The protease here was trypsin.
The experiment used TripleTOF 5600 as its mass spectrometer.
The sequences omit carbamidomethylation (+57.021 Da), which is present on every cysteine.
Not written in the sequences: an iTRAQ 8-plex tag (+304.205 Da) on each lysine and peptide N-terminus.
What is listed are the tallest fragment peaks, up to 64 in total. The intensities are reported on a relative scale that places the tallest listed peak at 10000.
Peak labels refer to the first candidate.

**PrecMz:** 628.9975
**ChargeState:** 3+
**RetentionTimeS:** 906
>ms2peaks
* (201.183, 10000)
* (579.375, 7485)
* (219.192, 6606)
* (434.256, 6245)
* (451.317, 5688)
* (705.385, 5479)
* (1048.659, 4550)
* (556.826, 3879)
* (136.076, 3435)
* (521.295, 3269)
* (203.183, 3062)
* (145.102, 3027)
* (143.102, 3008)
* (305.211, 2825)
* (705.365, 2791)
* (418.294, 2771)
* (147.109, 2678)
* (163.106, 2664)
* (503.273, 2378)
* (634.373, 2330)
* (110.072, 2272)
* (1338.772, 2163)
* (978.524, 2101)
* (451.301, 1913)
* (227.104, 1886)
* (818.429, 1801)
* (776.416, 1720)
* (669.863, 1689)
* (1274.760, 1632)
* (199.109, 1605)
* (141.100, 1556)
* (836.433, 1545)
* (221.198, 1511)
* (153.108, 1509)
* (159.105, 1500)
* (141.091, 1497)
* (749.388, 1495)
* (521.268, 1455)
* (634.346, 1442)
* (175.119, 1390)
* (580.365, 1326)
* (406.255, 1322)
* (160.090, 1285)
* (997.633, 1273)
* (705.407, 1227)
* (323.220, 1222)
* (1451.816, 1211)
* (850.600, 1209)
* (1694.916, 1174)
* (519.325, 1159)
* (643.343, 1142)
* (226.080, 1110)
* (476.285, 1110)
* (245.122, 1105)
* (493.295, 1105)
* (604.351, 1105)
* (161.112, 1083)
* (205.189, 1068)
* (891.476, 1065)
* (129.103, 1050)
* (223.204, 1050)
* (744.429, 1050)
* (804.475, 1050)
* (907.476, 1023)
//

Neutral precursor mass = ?
1883.971 Da, found by subtracting 1.00728 from the m/z and multiplying the difference by 3.

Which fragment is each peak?
175.119: y1
245.122: y2-NH3
305.211: intact tag
406.255: a1
434.256: b1
476.285: y4
493.295: a2
503.273: b2-H2O
521.295: b2
604.351: y5
634.373: b3
705.385: y6
749.388: b4
818.429: b5-H2O
836.433: b5
891.476: y8
907.476: b6
978.524: y9

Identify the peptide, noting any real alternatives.
- ESIN(deam)SASSVTQTLSR - 0.99

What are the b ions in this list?
b1, b2, b3, b4, b5 and b6.

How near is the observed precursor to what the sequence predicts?
We calculate m/z 628.9987, so the error is -1.9 ppm.

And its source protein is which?
Enhancer of mRNA-decapping protein 4 WD40 repeat region domain-containing protein (Ahy_B01g051986, A0A445ANH3), residues 1179 to 1193.